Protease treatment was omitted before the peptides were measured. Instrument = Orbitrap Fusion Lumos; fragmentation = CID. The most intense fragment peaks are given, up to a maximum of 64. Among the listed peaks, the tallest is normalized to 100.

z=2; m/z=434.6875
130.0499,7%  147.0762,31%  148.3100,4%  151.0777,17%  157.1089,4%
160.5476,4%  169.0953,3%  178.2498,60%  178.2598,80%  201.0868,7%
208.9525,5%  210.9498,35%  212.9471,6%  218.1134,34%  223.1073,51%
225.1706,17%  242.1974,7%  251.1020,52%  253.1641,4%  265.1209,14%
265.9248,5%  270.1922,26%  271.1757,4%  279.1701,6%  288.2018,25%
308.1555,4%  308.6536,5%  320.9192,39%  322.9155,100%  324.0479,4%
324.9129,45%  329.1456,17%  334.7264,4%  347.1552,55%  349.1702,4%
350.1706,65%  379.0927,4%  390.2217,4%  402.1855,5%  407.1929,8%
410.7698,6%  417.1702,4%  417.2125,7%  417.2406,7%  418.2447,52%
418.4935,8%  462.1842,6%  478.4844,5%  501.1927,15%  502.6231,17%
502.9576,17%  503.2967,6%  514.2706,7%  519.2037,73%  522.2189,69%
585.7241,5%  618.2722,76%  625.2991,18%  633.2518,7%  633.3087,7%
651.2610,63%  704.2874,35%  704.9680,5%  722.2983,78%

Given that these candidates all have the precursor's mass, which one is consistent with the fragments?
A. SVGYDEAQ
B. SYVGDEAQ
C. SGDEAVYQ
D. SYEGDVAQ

Answer: B

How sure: 99%
Assignments:
- 130.0499: y1-NH3
- 147.0762: y1
- 201.0868: y2-NH3
- 218.1134: y2
- 223.1073: a2
- 251.1020: b2
- 329.1456: y3-H2O
- 347.1552: y3
- 350.1706: b3
- 407.1929: b4
- 462.1842: y4
- 501.1927: y5-H2O
- 519.2037: y5
- 522.2189: b5
- 618.2722: y6
- 633.2518: b6-H2O
- 651.2610: b6
- 704.2874: b7-H2O
- 722.2983: b7